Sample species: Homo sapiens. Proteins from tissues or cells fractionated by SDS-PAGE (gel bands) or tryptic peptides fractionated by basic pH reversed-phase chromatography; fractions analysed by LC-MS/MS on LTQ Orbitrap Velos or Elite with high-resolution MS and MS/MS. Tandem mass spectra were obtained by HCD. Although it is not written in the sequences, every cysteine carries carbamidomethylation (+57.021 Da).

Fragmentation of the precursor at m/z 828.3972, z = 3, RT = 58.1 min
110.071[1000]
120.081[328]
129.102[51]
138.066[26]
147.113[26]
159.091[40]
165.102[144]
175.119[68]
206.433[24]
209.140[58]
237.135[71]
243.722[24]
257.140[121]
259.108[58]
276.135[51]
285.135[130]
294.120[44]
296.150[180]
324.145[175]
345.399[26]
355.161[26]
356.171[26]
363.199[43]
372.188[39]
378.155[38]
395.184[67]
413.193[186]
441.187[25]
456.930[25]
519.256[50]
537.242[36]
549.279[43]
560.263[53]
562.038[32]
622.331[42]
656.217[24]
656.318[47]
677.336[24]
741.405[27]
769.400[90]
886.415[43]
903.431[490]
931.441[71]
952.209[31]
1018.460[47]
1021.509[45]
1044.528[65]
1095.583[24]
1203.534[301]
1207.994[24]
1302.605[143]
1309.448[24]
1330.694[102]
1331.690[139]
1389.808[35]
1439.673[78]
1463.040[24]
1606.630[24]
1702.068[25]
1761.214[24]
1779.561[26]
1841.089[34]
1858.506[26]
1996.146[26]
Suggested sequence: FQHFATQAIHVGQDPEQWTSR
Reliability: 0.99
PTMs: none | Theoretical neutral mass: 2482.1778 Da | Intensity explained: 66% | Measured neutral mass: 2482.170 Da | Order not shown by the fragments: F1-Q2, A5-A8, G12-Q13, P15-E16, T19-S20
Labelled peaks: immonium H 110.071, immonium F 120.081, immonium W 159.091, y1 175.119, internal HV-CO 209.140, internal HV 237.135, internal HF-CO 257.140, b2-NH3 259.108, b2 276.135, internal HF 285.135, internal PEQ 355.161, internal HFA 356.171, y3 363.199, internal ATQA 372.188, b3-H2O 395.184, b3 413.193, y4 549.279, b4 560.263, y5 677.336, y7 903.431, b8 931.441, y8 1018.460, b9 1044.528, y10 1203.534, y11 1302.605, y12 1439.673